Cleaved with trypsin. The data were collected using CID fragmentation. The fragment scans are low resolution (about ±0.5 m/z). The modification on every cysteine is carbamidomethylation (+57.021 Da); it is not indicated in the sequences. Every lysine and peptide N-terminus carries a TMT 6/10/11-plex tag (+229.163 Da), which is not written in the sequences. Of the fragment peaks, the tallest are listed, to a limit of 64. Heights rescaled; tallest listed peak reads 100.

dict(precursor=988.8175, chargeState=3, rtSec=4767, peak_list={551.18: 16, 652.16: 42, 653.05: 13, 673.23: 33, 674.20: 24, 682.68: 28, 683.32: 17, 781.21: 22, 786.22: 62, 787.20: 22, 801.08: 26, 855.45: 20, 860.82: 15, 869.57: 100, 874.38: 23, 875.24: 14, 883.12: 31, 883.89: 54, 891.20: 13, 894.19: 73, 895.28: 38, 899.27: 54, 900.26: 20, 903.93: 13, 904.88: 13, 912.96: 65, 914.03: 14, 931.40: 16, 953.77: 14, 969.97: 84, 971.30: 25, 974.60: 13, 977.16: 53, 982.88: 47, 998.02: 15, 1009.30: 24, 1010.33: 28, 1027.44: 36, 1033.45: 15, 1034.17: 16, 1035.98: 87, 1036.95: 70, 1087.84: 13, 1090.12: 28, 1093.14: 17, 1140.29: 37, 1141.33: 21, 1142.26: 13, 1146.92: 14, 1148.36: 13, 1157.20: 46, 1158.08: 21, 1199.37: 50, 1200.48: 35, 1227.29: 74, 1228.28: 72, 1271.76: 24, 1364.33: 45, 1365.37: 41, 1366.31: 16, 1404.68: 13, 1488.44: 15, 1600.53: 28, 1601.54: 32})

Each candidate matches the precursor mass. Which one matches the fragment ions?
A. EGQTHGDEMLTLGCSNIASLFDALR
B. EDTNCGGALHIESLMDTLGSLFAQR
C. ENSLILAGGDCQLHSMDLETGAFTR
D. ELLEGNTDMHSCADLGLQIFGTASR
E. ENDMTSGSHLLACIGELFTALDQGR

C
Matched b and y fragment ions: 2 for A, 2 for B, 25 for C, 0 for D and 0 for E.

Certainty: high, 99%
Fragment annotation: 551.18 is y5; 652.16 is y6; 781.21 is y7; 894.19 is y8; 1009.30 is y9; 1140.29 is y10; 1227.29 is y11; 1364.33 is y12; 682.68 is y12++; 883.12 is y15++; 998.02 is y18++; 1033.45 is y19++; 1090.12 is y20++; 673.23 is b4; 786.22 is b5; 899.27 is b6; 1027.44 is b8; 1199.37 is b10; 1600.53 is b13; 801.08 is b13++; 912.96 is b15++; 1035.98 is b17++; 1157.20 is b19++; 1271.76 is b22++; 874.38 is y15-H2O++; 1010.33 is b8-NH3; 903.93 is b15-H2O++; 869.57 is b14++ or y24+++; 1148.36 is b19-NH3++ or b19-H2O++; 982.88 is prec-H2O+++; 653.05 is y6 isotope; 787.20 is b5 isotope; 895.28 is y8 isotope; 900.26 is b6 isotope; 1141.33 is y10 isotope; 1200.48 is b10 isotope; 1365.37 is y12 isotope; 1601.54 is b13 isotope